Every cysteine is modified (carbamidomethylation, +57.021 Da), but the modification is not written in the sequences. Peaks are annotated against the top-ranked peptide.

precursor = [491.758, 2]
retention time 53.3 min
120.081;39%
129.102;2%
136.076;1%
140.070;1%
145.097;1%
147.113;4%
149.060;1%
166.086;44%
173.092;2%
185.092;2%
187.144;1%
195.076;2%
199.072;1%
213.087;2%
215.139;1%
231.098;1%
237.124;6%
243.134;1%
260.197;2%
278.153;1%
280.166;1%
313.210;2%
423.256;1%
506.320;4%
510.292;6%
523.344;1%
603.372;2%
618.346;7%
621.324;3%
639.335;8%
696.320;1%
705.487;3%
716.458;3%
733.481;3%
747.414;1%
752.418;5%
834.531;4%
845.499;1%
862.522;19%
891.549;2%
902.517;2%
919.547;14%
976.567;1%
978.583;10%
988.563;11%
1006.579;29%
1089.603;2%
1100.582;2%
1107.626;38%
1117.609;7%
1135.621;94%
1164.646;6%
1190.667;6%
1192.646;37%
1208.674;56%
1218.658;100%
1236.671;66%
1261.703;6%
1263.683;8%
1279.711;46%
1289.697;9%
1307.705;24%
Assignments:
147.11	y1
260.20	y2
423.26	y3
510.29	y4
639.34	y5
752.42	y6
231.10	b2
129.10	y1-H2O
621.32	y5-H2O
213.09	b2-H2O
136.08	immonium Y
Candidates:
1. ETLESYIK, probability 0.90
Mods: none | Chemical formula: C44H71N9O16 | Monoisotopic mass: 981.5019 Da | Backbone bonds with an ion: 6 of 7 | Precursor neutral mass: 981.501 Da | Order taken from the database: E1-T2

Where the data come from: The digesting enzyme was trypsin. MS instrument: Orbitrap Exploris 480.